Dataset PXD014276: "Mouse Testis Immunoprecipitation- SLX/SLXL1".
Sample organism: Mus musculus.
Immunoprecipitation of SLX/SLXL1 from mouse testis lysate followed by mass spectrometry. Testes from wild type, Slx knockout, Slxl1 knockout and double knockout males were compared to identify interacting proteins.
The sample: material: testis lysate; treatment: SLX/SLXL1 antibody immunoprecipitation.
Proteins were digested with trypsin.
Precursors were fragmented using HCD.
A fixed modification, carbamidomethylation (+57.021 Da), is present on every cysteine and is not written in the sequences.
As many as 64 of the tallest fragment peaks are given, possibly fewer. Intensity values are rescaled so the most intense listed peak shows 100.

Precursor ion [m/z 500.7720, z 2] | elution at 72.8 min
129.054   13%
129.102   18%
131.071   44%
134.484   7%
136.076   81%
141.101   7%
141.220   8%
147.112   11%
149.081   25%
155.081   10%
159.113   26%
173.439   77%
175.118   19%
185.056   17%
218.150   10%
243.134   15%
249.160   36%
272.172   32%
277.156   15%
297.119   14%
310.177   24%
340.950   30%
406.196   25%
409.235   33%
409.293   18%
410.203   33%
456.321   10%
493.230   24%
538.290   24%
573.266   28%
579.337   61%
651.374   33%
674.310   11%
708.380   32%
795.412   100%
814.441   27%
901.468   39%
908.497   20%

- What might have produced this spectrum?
  * VSYIEVYK, 99%

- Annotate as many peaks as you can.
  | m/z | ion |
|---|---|
| 129.102 | y1-H2O |
| 136.076 | immonium Y |
| 147.112 | y1 |
| 159.113 | a2 |
| 310.177 | y2 |
| 406.196 | YIE internal |
| 493.230 | SYIE internal |
| 538.290 | y4 |
| 651.374 | y5 |
| 814.441 | y6 |
| 901.468 | y7 |
Probably co-isolated: QADLYISEGLHPR [z=3] - y1 175.118, y2 272.172, y3 409.235, y5 579.337, y6 708.380, y7 795.412, y8 908.497